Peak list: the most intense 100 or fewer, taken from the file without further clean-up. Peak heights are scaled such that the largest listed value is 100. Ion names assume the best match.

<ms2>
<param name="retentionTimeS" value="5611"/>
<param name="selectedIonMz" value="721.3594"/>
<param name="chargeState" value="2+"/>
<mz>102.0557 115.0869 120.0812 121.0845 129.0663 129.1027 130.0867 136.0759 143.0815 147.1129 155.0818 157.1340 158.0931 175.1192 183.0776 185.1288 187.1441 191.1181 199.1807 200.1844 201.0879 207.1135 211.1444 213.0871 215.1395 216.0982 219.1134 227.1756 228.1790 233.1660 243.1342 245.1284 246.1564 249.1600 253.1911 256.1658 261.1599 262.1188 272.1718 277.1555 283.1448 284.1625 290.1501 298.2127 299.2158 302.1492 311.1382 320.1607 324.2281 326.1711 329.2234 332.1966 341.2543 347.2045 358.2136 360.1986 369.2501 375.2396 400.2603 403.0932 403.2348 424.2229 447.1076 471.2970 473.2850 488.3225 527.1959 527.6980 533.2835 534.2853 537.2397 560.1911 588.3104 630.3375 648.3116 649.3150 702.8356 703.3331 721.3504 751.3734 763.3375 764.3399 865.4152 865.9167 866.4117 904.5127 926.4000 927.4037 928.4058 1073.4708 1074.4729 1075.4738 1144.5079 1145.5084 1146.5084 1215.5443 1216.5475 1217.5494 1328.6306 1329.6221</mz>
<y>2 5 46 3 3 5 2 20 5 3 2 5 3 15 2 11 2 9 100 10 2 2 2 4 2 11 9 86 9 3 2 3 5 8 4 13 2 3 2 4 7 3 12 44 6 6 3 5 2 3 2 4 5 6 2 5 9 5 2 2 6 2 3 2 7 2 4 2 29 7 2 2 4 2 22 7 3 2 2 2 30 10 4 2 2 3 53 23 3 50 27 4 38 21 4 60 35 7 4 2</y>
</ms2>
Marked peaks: y(1) at 175.1192, y(2) at 246.1564, y(3) at 347.2045, y(4) at 533.2835, y(5) at 648.3116, y(6) at 763.3375, y(7) at 926.4000, y(8) at 1073.4708, y(8)(2+) at 537.2397, y(9) at 1144.5079, y(10) at 1215.5443, y(11) at 1328.6306, b(2) at 227.1756, b(3) at 298.2127, b(4) at 369.2501, y(1)-17 at 158.0931, a(2) at 199.1807, a(4) at 341.2543, internal AA-28 at 115.0869, internal AA at 143.0815, internal LA-28 at 157.1340, internal LA at 185.1288, internal AF-28 at 191.1181, internal AF at 219.1134, internal LAA at 256.1658, internal FY-28 at 283.1448, internal AAF at 290.1501, internal FY at 311.1382, internal LAAF at 403.2348, F immonium at 120.0812, Y immonium at 136.0759, F immonium iso1 at 121.0845, a(2) iso1 at 200.1844, b(2) iso1 at 228.1790, b(3) iso1 at 299.2158, y(4) iso1 at 534.2853, y(5) iso1 at 649.3150, y(6) iso1 at 764.3399, y(7) iso1 at 927.4037, y(7) iso2 at 928.4058, y(8) iso1 at 1074.4729, y(8) iso2 at 1075.4738, y(9) iso1 at 1145.5084, y(9) iso2 at 1146.5084, y(10) iso1 at 1216.5475, y(10) iso2 at 1217.5494
Sequence: LLAAFYDDWTAR
Assignment confidence: near certain, 99%
Calculated mass: 1440.7038 Da | Precursor error: +0.3 ppm | Matched intensity: 84% | Taxon: Paracoccus denitrificans

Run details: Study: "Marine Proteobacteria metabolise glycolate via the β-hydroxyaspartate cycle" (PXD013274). The sample was obtained from Paracoccus denitrificans PD1222. Sample conditions: strain: PD1222; material: cells; time: mid-exponential phase; extract: SDS lysate, tryptic peptides (SP3). Protease: trypsin. The instrument in this experiment was Q Exactive.